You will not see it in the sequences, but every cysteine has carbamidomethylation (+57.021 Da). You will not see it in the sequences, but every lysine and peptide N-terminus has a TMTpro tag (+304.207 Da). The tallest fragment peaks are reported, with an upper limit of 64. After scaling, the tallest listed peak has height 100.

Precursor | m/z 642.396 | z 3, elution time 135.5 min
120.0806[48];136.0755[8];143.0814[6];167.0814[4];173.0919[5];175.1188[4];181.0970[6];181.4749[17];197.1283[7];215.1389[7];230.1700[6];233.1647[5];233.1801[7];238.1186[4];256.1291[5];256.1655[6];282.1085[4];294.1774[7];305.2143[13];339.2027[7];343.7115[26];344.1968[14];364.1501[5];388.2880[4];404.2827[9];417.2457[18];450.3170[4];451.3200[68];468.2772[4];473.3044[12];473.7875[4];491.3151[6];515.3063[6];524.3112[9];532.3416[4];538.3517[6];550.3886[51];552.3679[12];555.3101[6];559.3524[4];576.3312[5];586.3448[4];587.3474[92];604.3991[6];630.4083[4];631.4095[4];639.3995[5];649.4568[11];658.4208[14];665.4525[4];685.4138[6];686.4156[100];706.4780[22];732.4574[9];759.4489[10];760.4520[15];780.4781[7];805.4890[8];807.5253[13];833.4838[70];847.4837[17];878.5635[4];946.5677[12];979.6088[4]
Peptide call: PANVFITATGVVK
Conf.: 99%
Mods: only the fixed ones; Formula: C77[13C]14H151N17[15N]4O23; Explained intensity: 64%; Bonds covered: 11 of 12; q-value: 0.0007; Neutral mass: 1924.166 Da; Order not shown by the fragments: P1-A2
Peak identities: 686.4156 b4, 587.3474 b3, 833.4838 b5, 451.3200 y1, 550.3886 y2, 120.0806 Imm-F, 706.4780 y4, 658.4208 a4, 807.5253 y5, 305.2143 tag ion, 473.3044 b2, 946.5677 b6, 649.4568 y3, 805.4890 a5, 197.1283 int. IT-H2O, 215.1389 int. IT, 256.1655 int. GVV, 173.0919 int. TA, 878.5635 y6, 979.6088 y7, 559.3524 a3

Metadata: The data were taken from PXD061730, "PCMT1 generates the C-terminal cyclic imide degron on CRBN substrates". The study's record names Homo sapiens and Mus musculus. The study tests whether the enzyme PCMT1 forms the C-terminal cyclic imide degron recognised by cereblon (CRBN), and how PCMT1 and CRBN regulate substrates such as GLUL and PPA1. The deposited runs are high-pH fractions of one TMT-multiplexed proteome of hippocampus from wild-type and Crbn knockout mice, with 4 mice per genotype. Recorded for this sample: run type: fraction series; material: hippocampus; tmt channels: wild type and Crbn knockout mice (4 each); fraction: 14. Peptides were produced with trypsin as the protease. The instrument was Orbitrap Eclipse, and the fragmentation method was HCD.